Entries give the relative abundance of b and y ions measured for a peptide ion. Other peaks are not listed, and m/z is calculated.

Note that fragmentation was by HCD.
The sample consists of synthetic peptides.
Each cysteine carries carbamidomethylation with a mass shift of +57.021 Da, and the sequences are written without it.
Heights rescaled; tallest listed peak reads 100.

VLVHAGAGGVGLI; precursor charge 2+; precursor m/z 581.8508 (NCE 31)
132.102  26 y1 / 213.160  6 b2 / 245.186  16 y2 / 302.207  5 y3 / 381.716  7 b9++
431.251  8 b10++ / 449.287  7 b4 / 459.761  13 b11++ / 520.324  9 b5 / 577.346  4 b6
648.383  8 b7 / 705.404  5 b8 / 762.426  31 b9 / 861.494  21 b10 / 918.516  100 b11
950.542  2 y11 / 1031.600  16 b12

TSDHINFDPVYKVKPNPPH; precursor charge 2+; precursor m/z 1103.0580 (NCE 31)
156.077  23 y1 / 253.130  16 y2 / 350.182  100 y3 / 441.173  52 b4 / 464.225  8 y4
554.257  38 b5 / 561.278  38 y5 / 668.300  20 b6 / 689.373  19 y6 / 788.441  5 y7
815.368  14 b7 / 916.536  8 y8 / 930.395  64 b8 / 951.505  9 y16++ / 1009.018  4 y17++
1079.600  7 y9 / 1126.516  4 b10 / 1275.721  56 y11 / 1390.748  8 y12 / 1651.859  11 y14

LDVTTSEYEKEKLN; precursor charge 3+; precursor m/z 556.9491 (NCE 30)
133.061  27 y1 / 229.118  84 b2 / 246.145  13 y2 / 328.187  6 b3 / 374.240  6 y3
429.234  2 b4 / 462.245  6 y7++ / 503.282  8 y4 / 526.767  5 y8++ / 570.283  27 y9++
620.806  57 y10++ / 631.377  8 y5 / 671.330  100 y11++ / 712.351  21 b12++ / 720.864  70 y12++
760.420  8 y6 / 778.378  62 y13++ / 923.483  14 y7 / 1052.526  7 y8 / 1139.558  11 y9
1240.606  6 y10

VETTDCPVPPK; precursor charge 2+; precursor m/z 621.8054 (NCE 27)
147.113  3 y1 / 229.118  56 b2 / 244.166  10 y2 / 330.166  8 b3 / 341.218  100 y3
507.750  10 y9++ / 537.340  8 y5 / 546.241  2 b5 / 572.271  2 y10++ / 697.370  10 y6
706.271  3 b6 / 803.324  4 b7 / 812.397  16 y7 / 902.392  14 b8 / 913.445  25 y8
999.445  2 b9 / 1014.492  97 y9 / 1143.535  10 y10

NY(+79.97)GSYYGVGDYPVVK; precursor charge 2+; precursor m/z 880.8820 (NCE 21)
147.113  22 y1 / 246.181  18 y2 / 358.080  50 b2 / 415.101  12 b3 / 442.302  43 y4
502.133  35 b4 / 605.366  35 y5 / 665.197  30 b5 / 720.393  6 y6 / 777.414  100 y7
823.861  13 y14++ / 828.260  35 b6 / 876.483  17 y8 / 885.281  6 b7 / 933.504  96 y9
984.350  44 b8 / 1096.567  66 y10 / 1156.398  25 b10 / 1259.631  33 y11 / 1319.462  14 b11
1346.663  11 y12 / 1403.684  36 y13 / 1515.583  4 b13 / 1614.651  5 b14

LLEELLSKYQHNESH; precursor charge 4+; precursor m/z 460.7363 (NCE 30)
156.077  51 y1 / 227.175  21 b2 / 243.109  25 y2 / 251.109  2 y6+++ / 312.130  9 y5++
356.218  5 b3 / 377.172  2 y9+++ / 414.867  9 y10+++ / 452.250  2 b11+++ / 452.562  13 y11+++
457.691  10 y7++ / 485.261  10 b4 / 486.194  21 y4 / 495.576  2 y12+++ / 521.739  23 y8++
538.590  7 y13+++ / 565.255  100 y9++ / 576.285  9 y14+++ / 598.345  2 b5 / 621.797  69 y10++
623.253  26 y5 / 678.339  44 y11++ / 742.860  46 y12++ / 751.312  6 y6 / 807.381  19 y13++
914.375  21 y7 / 1042.470  3 y8 / 1129.502  6 y9 / 1242.586  2 y10

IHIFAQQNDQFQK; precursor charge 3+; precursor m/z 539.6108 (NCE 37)
147.113  26 y1 / 251.150  100 b2 / 275.171  14 y2 / 291.674  4 b5++ / 355.703  3 b6++
364.234  90 b3 / 422.240  25 y3 / 511.303  40 b4 / 534.267  6 b9++ / 550.298  13 y4
582.340  45 b5 / 665.325  22 y5 / 710.398  15 b6 / 779.368  28 y6 / 838.457  3 b7
907.427  5 y7 / 1067.527  2 b9

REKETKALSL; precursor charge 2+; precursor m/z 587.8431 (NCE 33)
132.102  4 y1 / 219.134  32 y2 / 286.151  4 b2 / 332.218  4 y3 / 386.719  21 b6++
422.238  41 b7++ / 478.780  100 b8++ / 522.296  54 b9++ / 543.289  8 b4 / 644.336  5 b5
772.431  28 b6 / 843.468  35 b7 / 956.552  13 b8

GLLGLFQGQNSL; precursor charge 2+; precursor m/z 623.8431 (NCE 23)
132.102  20 y1 / 171.113  20 b2 / 219.134  40 y2 / 284.197  30 b3 / 333.177  19 y3
341.218  52 b4 / 454.302  82 b5 / 518.257  37 y5 / 601.371  26 b6 / 646.315  36 y6
729.429  31 b7 / 786.451  4 b8 / 793.384  100 y7 / 906.468  6 y8 / 914.509  16 b9
963.489  27 y9 / 1028.552  27 b10 / 1076.573  5 y10 / 1115.584  19 b11

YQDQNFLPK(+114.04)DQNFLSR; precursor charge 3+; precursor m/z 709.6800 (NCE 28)
175.119  2 y1 / 262.151  4 y2 / 292.129  12 b2 / 375.235  3 y3 / 407.156  4 b3
522.303  4 y4 / 535.215  2 b4 / 561.289  2 y8++ / 609.815  100 y9++ / 636.346  6 y5
649.258  5 b5 / 666.357  11 y10++ / 739.891  2 y11++ / 746.347  1 b11++ / 764.405  6 y6
796.326  8 b6 / 796.913  1 y12++ / 879.432  11 y7 / 909.410  4 b7 / 918.455  4 y14++
1121.570  3 y8 / 1218.623  28 y9 / 1331.707  2 y10

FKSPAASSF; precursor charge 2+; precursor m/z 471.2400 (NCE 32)
166.086  100 y1 / 253.118  57 y2 / 276.171  17 b2 / 301.668  2 b6++ / 340.150  4 y3
345.184  5 b7++ / 363.203  10 b3 / 388.701  1 b8++ / 411.187  1 y4 / 460.255  1 b4
531.293  5 b5 / 579.277  5 y6 / 602.330  14 b6 / 666.309  5 y7 / 689.362  14 b7
776.394  10 b8 / 794.404  6 y8

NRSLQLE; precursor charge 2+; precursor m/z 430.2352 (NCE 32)
148.060  43 y1 / 261.145  21 y2 / 271.151  6 b2 / 300.167  3 b5++ / 358.183  10 b3
471.267  41 b4 / 599.326  100 b5 / 712.410  14 b6

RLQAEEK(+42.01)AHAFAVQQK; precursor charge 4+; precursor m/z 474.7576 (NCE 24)
147.113  4 y1 / 199.629  14 b3++ / 235.148  5 b4++ / 251.653  2 y4++ / 270.192  31 b2
275.171  2 y2 / 299.669  3 b5++ / 390.552  1 y10+++ / 398.251  53 b3 / 403.230  5 y3
433.567  3 y11+++ / 464.754  4 y8++ / 469.288  52 b4 / 500.272  18 y9++ / 502.298  7 y4
553.291  1 b9++ / 573.336  7 y5 / 585.325  41 y10++ / 588.810  1 b10++ / 598.331  14 b5
649.846  100 y11++ / 662.344  3 b11++ / 697.862  8 b12++ / 714.367  30 y12++ / 720.404  5 y6
727.373  3 b6 / 749.886  24 y13++ / 791.441  5 y7 / 928.500  3 y8 / 999.537  1 y9